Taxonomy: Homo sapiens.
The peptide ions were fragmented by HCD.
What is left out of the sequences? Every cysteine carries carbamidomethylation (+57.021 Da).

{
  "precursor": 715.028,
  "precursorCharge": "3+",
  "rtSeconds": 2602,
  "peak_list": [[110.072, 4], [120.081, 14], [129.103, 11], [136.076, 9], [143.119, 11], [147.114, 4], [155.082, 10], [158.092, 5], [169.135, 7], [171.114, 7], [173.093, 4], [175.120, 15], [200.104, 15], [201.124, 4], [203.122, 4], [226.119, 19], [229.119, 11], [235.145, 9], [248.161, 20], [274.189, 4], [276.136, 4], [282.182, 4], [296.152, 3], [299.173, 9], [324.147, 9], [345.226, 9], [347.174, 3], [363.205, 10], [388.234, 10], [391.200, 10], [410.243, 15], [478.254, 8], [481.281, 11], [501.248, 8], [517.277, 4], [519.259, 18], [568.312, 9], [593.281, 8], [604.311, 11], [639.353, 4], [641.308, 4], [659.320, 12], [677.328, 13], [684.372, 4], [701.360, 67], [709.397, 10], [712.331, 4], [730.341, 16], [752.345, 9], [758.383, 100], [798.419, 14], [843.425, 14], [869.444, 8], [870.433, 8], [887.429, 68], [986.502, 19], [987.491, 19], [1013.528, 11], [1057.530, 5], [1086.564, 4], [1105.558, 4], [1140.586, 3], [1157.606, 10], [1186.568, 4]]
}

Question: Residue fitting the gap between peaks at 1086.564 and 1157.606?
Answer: The gap equals 71.042 and corresponds to alanine (A), which has a residue mass of 71.037.

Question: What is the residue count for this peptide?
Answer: Residue count: 21.

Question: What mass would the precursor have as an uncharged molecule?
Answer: From (m/z − 1.00728) × 3 we get 2142.062 Da.

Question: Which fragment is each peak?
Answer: 120.081 imm(F); 143.119 internal AV-CO; 155.082 b2-H2O; 158.092 y1-NH3; 171.114 internal AV; 173.093 b2; 175.120 y1; 200.104 internal AQ; 201.124 internal VE-CO; 226.119 b3-H2O; 229.119 internal VE; 274.189 y2; 276.136 internal FQ; 282.182 internal PLA; 299.173 internal QAV; 347.174 internal AFQ; 363.205 a4; 388.234 y3; 391.200 b4; 410.243 internal PLAQ; 481.281 internal PLAQA; 501.248 b5-H2O; 517.277 y4; 519.259 b5; 604.311 y5; 659.320 b7-H2O; 677.328 b7; 701.360 y6; 758.383 y7; 870.433 b9-NH3; 887.429 y8; 986.502 y9; 1057.530 y10; 1086.564 b11; 1157.606 b12

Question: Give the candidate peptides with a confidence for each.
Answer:
1) ATAFQGTPLAQAVEGPSENVR: 0.90